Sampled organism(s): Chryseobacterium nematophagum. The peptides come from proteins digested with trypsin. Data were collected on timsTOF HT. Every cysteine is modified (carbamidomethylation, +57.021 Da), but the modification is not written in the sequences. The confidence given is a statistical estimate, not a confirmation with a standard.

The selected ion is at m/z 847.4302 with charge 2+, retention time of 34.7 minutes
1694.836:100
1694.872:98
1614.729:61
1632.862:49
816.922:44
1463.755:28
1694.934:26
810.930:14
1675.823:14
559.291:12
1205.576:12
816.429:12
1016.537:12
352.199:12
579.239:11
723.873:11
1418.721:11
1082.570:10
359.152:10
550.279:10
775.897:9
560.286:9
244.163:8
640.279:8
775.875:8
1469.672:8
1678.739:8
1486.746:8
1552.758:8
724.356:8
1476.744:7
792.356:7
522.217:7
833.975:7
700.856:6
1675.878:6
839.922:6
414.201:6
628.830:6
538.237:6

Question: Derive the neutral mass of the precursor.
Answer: The calculation (m/z − 1.00728) × 2 returns 1692.846 Da.

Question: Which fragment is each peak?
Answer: [(559.291, "y4"), (1016.537, "y8"), (1463.755, "y12"), (359.152, "b3 +TEQ"), (522.217, "b4 +Y"), (579.239, "b5 +G"), (1418.721, "b12"), (723.873, "y12-NH3++"), (700.856, "b12-H2O++")]

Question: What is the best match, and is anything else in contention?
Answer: TEQYGVTDLKPWEK
Probability: 99%
Not ruled out: nothing close

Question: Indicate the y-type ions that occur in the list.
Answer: y4, y8 and y12.

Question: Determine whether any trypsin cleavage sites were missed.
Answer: None were missed.

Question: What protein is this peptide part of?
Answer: Biopolymer transporter ExbD (D1631_17605, A0A3M7L7X5), residues 158 to 171.